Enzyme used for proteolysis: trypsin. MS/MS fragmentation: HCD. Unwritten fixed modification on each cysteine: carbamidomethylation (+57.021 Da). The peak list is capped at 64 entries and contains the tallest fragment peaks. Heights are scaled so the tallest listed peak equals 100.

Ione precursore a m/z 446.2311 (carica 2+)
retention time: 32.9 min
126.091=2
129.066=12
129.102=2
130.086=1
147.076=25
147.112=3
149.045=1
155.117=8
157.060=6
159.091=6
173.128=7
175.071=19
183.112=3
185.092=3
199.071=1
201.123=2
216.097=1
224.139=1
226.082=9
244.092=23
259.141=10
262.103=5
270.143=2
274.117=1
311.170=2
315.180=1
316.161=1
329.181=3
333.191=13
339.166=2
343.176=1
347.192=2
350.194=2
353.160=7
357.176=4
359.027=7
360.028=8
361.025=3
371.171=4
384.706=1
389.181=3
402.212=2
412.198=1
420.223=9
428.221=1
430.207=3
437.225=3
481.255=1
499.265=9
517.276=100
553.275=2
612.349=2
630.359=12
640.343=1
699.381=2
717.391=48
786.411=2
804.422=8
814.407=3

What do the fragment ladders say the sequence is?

The neutral mass of the precursor (m/z 446.2311, 2+) is 890.448 Da.

From a start of water plus a proton (19.018), the y ions read from the C-terminal end:
y1 147.112: +128.094 = K
y2 333.191: +186.079 = W
y3 420.223: +87.032 = S
y4 517.276: +97.053 = P
y5 630.359: +113.083 = L/I
y6 717.391: +87.032 = S
y7 804.422: +87.031 = S
The last y ion falls 87.03 short of MH+, which corresponds to S

Beginning at a proton (1.007), read the b ions from the N-terminus:
b2 175.071: +174.064 = maybe S + S
b3 262.103: +87.032 = S

The assignment is SSSLPSWK, and calculation gives its mass as 890.450 Da. The mass differences alone cannot distinguish L from I.

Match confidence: 99%
Peaks accounted for: y1-H2O at 129.10, y1-NH3 at 130.09, a2 at 147.08, y1 at 147.11, b2-H2O at 157.06, W immonium at 159.09, int. SL-CO at 173.13, b2 at 175.07, int. SL-H2O at 183.11, int. PS at 185.09, int. SL at 201.12, b3-H2O at 244.09, y4²⁺ at 259.14, b3 at 262.10, int. SW at 274.12, y2-H2O at 315.18, y2-NH3 at 316.16, y2 at 333.19, y6-H2O²⁺ at 350.19, int. PSW-H2O at 353.16, b4-H2O at 357.18, int. PSW at 371.17, y3-H2O at 402.21, y3 at 420.22, prec-H2O²⁺ at 437.23, y4-H2O at 499.27, y4 at 517.28, y5-H2O at 612.35, y5 at 630.36, y6-H2O at 699.38, y6 at 717.39, y7-H2O at 786.41, y7 at 804.42